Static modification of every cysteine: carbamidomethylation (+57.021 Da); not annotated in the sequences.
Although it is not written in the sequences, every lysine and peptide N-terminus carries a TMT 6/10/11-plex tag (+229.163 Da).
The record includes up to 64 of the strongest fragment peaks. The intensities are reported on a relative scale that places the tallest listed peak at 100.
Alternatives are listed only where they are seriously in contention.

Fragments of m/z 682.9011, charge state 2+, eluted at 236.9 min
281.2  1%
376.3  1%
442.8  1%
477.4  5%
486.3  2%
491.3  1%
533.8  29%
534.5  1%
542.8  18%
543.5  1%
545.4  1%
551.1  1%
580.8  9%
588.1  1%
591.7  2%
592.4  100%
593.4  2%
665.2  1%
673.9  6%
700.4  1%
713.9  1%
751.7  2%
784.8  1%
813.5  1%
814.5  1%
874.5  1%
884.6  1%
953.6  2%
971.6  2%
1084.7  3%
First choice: AVSNVIASLVY
Assignment confidence: 90%
Theoretical neutral mass: 1363.7914 Da; Precursor mass error: -2.8 ppm; Backbone bonds with an ion: 5 of 10; Taxon: Rattus norvegicus; Specificity: one end was not made by the enzyme; Order not fixed by the main ion series: A1-V5, V10-Y11
Peaks accounted for: 281.2 y2; 673.9 precursor-H2O++; 700.4 b5; 813.5 b6; 884.6 b7; 953.6 b8-H2O; 971.6 b8; 1084.7 b9

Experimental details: Taxon: Rattus norvegicus. Conditions of this sample: strain: Han Wistar (RjHan:WI); time: 12 weeks on diet; diet: CDAA and CSAA animals mixed in one TMT plex. The protease here was trypsin. Instrument: Orbitrap Fusion Lumos, CID. Fragments were measured at unit resolution, so match them within 0.5 m/z.